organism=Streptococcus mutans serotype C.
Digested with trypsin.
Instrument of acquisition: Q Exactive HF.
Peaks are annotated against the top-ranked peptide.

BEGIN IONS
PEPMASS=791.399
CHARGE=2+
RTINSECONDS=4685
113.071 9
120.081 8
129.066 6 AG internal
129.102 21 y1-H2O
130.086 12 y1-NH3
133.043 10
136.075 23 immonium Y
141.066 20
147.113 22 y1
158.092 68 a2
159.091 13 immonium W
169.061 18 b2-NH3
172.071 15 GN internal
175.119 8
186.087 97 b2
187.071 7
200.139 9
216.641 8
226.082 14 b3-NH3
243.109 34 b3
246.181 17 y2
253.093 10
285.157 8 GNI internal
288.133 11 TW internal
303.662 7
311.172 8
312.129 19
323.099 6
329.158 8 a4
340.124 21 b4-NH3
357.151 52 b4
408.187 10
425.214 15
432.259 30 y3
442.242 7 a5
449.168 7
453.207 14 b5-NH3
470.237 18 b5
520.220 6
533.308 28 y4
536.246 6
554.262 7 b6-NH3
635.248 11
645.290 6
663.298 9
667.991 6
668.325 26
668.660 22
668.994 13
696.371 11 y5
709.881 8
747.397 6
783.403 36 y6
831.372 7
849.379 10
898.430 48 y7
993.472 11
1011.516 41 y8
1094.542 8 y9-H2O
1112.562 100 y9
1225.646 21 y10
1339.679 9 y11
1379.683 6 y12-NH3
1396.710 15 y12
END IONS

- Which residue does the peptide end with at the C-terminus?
  K, that is, lysine.

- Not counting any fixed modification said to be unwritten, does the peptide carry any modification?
  None.

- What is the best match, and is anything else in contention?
  NAGNITLDSYTWVK
ID confidence: 99%
Alternative assignments: none